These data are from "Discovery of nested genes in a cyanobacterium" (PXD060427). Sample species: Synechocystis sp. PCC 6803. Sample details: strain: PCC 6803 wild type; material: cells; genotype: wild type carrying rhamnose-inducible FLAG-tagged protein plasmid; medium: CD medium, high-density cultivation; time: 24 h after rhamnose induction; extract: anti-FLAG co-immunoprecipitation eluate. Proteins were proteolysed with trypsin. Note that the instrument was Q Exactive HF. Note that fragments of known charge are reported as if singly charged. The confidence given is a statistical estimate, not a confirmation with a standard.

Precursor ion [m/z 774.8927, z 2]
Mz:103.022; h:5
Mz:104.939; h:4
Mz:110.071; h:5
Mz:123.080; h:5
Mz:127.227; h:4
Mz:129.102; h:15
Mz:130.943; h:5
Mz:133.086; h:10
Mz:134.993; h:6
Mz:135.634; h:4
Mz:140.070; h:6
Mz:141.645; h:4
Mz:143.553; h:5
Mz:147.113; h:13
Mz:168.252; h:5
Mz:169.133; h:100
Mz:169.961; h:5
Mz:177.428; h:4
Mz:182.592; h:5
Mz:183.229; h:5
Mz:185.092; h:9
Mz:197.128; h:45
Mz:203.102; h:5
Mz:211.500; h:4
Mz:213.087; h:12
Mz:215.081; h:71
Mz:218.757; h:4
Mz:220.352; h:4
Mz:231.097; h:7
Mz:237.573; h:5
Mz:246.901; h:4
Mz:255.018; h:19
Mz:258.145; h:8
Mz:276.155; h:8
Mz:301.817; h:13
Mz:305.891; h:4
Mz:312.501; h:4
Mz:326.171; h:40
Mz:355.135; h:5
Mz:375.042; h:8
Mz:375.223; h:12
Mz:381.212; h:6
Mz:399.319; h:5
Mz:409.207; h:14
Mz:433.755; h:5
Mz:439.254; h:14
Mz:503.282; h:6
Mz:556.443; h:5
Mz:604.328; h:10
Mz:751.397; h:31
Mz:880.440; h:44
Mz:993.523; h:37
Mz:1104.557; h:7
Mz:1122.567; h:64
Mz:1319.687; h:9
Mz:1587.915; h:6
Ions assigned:
  147.113 y1
  276.155 y2
  375.223 y3
  503.282 y4
  604.328 y5
  751.397 y6
  880.440 y7
  993.523 y8
  1122.567 y9
  231.097 b2
  129.102 y1-H2O
  258.145 y2-H2O
  1104.557 y9-H2O
  213.087 b2-H2O
  409.207 b4-H2O
  203.102 a2
  326.171 int(PVE)
  439.254 int(PVEL)
Suggested sequence: ETPVELEFTQVEK
Chance of being right: 99%
Elemental formula: C69H109N15O25 | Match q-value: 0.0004 | Protein: Transcription termination/antitermination protein NusG (nusG, P36265) | Location: 191-203 | Taxon: Synechocystis sp.